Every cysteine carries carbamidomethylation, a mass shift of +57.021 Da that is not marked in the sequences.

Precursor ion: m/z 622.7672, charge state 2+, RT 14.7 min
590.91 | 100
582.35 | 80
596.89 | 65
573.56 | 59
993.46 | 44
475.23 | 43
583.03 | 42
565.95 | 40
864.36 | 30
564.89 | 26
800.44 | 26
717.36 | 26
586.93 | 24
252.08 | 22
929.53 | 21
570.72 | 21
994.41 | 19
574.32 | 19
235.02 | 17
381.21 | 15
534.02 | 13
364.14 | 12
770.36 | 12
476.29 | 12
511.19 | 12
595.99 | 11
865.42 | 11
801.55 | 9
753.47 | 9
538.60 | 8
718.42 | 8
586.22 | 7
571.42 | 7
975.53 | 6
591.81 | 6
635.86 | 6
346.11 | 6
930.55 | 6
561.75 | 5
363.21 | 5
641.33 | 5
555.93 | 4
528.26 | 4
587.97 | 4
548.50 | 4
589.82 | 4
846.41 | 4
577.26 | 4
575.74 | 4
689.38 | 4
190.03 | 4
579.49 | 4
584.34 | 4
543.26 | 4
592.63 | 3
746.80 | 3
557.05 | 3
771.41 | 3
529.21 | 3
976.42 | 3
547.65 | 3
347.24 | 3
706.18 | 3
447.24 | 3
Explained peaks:
235.02: b_2-NH3
252.08: b_2
363.21: b_3-H2O
364.14: b_3-NH3
381.21: b_3
475.23: y_4
476.29: y_4 isotope
511.19: b_4-NH3
528.26: b_4
565.95: y_9++
586.22: y_5-H2O
641.33: b_5
717.36: y_6
718.42: y_6 isotope
770.36: b_6
771.41: b_6 isotope
846.41: y_7-H2O
864.36: y_7
865.42: y_7 isotope
993.46: y_8
994.41: y_8 isotope
Leading candidate: NHEM[+15.9949]LEGNER
Conf.: 99%
Next best: -
Molecular formula: C48H77N17O20S; Theoretical neutral mass: 1243.5251 Da; Error: -4.3 ppm; Bond coverage: 6 of 9; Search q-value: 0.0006

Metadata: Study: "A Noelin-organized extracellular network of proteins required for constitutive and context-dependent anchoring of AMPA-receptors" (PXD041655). The study's record names Mus musculus and Rattus norvegicus. Sample conditions: method: Orbitrap Elite, nanoLC-MS/MS, CID top-10, positive; genotype: Noelin-1/2/3 triple knockout; treatment: affinity purification with anti-GluA1-4 antibody mix. The protein sample was treated with trypsin for digestion. Acquired with CID fragmentation. The fragment scans are low resolution (about ±0.5 m/z).